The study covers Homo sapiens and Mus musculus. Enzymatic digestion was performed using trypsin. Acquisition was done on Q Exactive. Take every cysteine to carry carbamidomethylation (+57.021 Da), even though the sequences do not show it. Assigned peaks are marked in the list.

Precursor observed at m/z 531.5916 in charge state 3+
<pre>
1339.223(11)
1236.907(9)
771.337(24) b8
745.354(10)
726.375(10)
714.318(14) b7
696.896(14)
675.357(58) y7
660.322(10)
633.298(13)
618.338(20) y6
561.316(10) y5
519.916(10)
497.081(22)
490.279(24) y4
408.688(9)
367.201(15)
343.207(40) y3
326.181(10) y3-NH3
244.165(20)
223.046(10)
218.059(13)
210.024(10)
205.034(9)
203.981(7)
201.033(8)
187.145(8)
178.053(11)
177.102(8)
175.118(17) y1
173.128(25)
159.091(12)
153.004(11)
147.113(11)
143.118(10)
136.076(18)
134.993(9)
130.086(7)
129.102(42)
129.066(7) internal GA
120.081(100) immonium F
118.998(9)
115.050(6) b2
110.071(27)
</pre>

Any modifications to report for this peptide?
Nope.

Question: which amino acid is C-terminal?
R (arginine).

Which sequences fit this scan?
GGARDEQGFGGAFPAR
Match confidence: 99%

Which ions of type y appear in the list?
y1, y3, y4, y5, y6 and y7.

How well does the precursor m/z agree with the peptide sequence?
Compared with the calculated m/z (531.5903), the error amounts to +2.4 ppm.

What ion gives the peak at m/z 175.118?
The peak at m/z 175.118 is y1: the last residue (R), charge 1+.